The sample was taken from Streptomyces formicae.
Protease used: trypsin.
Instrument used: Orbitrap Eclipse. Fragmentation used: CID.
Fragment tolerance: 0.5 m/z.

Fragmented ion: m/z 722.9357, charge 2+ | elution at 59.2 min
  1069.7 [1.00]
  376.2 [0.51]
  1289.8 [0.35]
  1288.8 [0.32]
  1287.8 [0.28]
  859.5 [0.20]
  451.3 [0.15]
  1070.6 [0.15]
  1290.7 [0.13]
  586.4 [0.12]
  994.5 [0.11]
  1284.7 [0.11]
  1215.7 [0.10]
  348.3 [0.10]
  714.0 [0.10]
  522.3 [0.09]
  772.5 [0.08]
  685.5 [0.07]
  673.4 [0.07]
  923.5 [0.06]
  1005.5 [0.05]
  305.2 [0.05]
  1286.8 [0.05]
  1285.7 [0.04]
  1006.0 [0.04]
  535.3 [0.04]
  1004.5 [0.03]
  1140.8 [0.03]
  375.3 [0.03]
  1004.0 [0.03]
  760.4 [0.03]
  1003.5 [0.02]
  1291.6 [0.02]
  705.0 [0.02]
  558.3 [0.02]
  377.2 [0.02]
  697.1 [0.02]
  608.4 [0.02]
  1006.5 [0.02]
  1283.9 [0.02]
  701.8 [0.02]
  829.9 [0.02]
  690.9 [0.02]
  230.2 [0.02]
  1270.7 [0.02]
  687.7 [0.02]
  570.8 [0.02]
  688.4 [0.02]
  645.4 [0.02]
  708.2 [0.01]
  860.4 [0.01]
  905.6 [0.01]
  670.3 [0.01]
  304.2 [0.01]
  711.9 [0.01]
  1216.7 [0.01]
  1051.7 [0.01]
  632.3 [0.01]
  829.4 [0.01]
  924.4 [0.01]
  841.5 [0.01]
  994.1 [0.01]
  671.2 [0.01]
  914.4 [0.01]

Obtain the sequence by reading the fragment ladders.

The precursor at m/z 722.9357, charge 2+, has a neutral mass of 1443.857 Da.

y series read C-terminus first; origin at water plus a proton (19.018):
y1 451.3: +432.3 = K(+304.21)
y2 522.3: +71.0 = A
y3 685.5: +163.2 = Y
y4 772.5: +87.0 = S
y5 859.5: +87.0 = S
y7 1069.7: +210.2 = a mass that would fit L/I + P
Remainder from the last y ion to MH+: 375.2 = A with the terminal +304.21

Start at 1.007 (a proton) and follow the b series from the N-terminus:
b1 376.2: +375.2 = A with the terminal +304.21
b3 586.4: +210.2 = a mass that would fit L/I + P
b4 673.4: +87.0 = S
b5 760.4: +87.0 = S
b6 923.5: +163.1 = Y
b7 994.5: +71.0 = A
What remains between the final b ion and the whole peptide (MH+, less water)? 432.4 = K(+304.21)

Partial sequence: [TMTpro]-A[gap 210.2]SSYAK[TMTpro].

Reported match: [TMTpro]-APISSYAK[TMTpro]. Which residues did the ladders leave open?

PI weighs 210.137, for the gap of 210.2.
Calculated mass 1443.858 Da; observed 1443.857 Da.

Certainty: very strong, 99%
Peaks accounted for: {"451.3": "y1", "522.3": "y2", "685.5": "y3", "772.5": "y4", "859.5": "y5", "1069.7": "y7", "535.3": "y7^2", "376.2": "b1", "586.4": "b3", "673.4": "b4", "760.4": "b5", "923.5": "b6", "994.5": "b7", "905.6": "b6-H2O", "348.3": "a1", "558.3": "a3", "714.0": "p-H2O^2", "377.2": "b1 M+1", "860.4": "y5 M+1", "924.4": "b6 M+1", "1070.6": "y7 M+1"}